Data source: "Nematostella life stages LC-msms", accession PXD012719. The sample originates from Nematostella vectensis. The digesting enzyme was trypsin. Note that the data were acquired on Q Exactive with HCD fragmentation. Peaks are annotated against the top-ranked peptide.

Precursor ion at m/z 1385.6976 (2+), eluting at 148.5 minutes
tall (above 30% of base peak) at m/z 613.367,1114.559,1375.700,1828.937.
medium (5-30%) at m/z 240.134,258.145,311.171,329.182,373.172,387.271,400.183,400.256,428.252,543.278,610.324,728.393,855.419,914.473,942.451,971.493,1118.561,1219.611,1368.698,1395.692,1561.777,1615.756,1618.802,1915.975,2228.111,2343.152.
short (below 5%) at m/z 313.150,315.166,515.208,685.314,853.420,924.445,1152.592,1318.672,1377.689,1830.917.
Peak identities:
240.13 b3-H2O
258.15 b3
311.17 b4-H2O
313.15 internal-PSQ
329.18 b4
373.17 internal-SAVD
387.27 y3
400.18 internal-PSQS
400.26 a5
428.25 b5
543.28 b6
613.37 y5
728.39 y6
855.42 b9
914.47 y7
924.45 b10-H2O
942.45 b10
971.49 y8
1114.56 y20(2+)
1118.56 y9
1152.59 b12
1219.61 y10
1318.67 y11
1375.70 y12
1377.69 b14-H2O
1395.69 b14
1561.78 y13
1618.80 y14
1828.94 y16
1915.98 y17
2228.11 y20
2343.15 y21
Putative IDs:
1) GISAVDPSQSPLGWGVTFGWDPELVR | 99%
Modifications: none
Chemical formula: C127H188N32O38
Theoretical neutral mass: 2769.3762 Da
Precursor mass error: +1.6 ppm
Share of listed intensity explained: 93%
Bond coverage: 17 of 25
Neutral mass: 2769.381 Da
Order not fixed by the main ion series: G1-S3, P7-Q9, P11-L12, P22-E23, L24-R26